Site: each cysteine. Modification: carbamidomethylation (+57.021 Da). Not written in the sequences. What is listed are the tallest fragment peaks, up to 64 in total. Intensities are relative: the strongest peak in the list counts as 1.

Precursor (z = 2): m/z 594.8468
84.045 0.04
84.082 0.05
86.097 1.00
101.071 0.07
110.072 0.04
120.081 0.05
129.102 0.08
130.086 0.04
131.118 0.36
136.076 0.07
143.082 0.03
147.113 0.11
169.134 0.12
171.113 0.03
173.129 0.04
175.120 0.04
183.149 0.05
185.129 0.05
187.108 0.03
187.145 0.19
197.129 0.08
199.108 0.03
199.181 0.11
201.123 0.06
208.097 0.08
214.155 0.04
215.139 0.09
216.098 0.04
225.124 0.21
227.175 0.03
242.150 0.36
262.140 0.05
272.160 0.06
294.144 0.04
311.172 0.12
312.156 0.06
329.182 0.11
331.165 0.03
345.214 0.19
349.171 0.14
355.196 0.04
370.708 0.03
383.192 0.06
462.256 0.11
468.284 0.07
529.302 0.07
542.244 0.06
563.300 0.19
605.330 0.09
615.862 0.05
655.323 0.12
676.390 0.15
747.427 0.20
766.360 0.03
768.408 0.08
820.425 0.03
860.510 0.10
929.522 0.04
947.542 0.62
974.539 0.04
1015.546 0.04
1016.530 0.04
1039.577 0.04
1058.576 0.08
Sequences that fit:
1. LQSLALTLSDK | 99%
Modified residues: none; Formula: C52H93N13O18; Error: +2.4 ppm; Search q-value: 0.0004; Protein: Eukaryotic translation initiation factor 3 subunit C (NIP1, A0A8S8ZJD4); Position in protein: 796-806; Organism: Sordaria macrospora; Measured neutral mass: 1187.679 Da
Peaks accounted for: 86.10 [immonium L/I]; 947.54 [y9]; 242.15 [b2]; 225.12 [b2-NH3]; 747.43 [y7]; 563.30 [y5]; 187.15 [internal-LT-CO]; 676.39 [y6]; 349.17 [y3]; 311.17 [b3-H2O]; 329.18 [b3]; 462.26 [y4]; 147.11 [y1]; 860.51 [y8]; 215.14 [internal-LT]; 129.10 [y1-H2O]; 1058.58 [y10-NH3]; 197.13 [internal-LT-H2O]; 101.07 [immonium Q]; 529.30 [y10-H2O 2+]; 272.16 [internal-SLA]; 201.12 [internal-SL]; 312.16 [b3-NH3]; 185.13 [internal-LA]; 84.08 [immonium K-NH3]; 262.14 [y2]; 130.09 [y1-NH3]; 216.10 [internal-QS]; 84.05 [immonium Q-NH3]; 173.13 [internal-SL-CO]; 214.16 [a2]; 331.17 [y3-H2O]

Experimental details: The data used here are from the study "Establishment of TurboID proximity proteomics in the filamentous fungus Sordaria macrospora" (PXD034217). The sample originates from Sordaria macrospora. Recorded for this sample: material: mycelium; medium: Sordaria Westergaard's medium with 50 nM biotin and 40 mg/L arginine; time: 4 days growth; treatment: biotin boost 10 µM, 30 min; extract: biotin affinity purification (Strep-Tactin). Peptides were generated by digestion with trypsin. Data acquired on Q Exactive HF. The peak lists were processed by MaxQuant, which moves fragments of known charge to their 1+ m/z.